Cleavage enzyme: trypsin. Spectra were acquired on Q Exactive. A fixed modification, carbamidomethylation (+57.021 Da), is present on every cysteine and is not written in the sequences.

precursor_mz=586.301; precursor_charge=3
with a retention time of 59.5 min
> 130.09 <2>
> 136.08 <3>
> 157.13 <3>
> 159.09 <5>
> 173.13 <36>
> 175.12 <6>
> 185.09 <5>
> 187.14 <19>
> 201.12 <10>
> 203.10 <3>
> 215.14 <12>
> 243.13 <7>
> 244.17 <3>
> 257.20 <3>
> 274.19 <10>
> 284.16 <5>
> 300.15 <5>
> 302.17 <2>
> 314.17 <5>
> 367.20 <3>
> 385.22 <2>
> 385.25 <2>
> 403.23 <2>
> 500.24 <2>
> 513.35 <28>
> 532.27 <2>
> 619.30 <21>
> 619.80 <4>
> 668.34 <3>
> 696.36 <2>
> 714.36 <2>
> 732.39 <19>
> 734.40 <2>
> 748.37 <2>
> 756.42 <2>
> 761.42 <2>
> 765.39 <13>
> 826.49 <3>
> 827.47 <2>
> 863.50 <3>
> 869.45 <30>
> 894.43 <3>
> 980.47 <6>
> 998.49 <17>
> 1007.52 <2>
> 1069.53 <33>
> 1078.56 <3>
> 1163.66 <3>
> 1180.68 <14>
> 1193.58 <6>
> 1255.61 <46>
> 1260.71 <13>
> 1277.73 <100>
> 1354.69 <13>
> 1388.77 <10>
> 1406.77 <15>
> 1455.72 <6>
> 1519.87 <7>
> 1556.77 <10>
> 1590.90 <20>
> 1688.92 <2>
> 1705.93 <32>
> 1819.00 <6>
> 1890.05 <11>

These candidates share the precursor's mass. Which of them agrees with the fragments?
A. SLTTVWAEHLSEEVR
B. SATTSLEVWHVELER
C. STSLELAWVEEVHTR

SLTTVWAEHLSEEVR, labeled A.

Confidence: 99%
Labelled peaks:
y10	1255.61
a2	173.13
y9	1069.53
y7	869.45
y5	619.30
internal-LT-CO	187.14
y6	732.39
y8	998.49
internal-LT	215.14
b2	201.12
y2	274.19
y13	1556.77
y1	175.12
y12	1455.72
y8-H2O	980.47
b3-H2O	284.16
imm. W	159.09
internal-TT-H2O	185.09
y10-NH3²⁺	619.80
internal-TT	203.10
b3	302.17
y3	403.23
y3-H2O	385.22
y4	532.27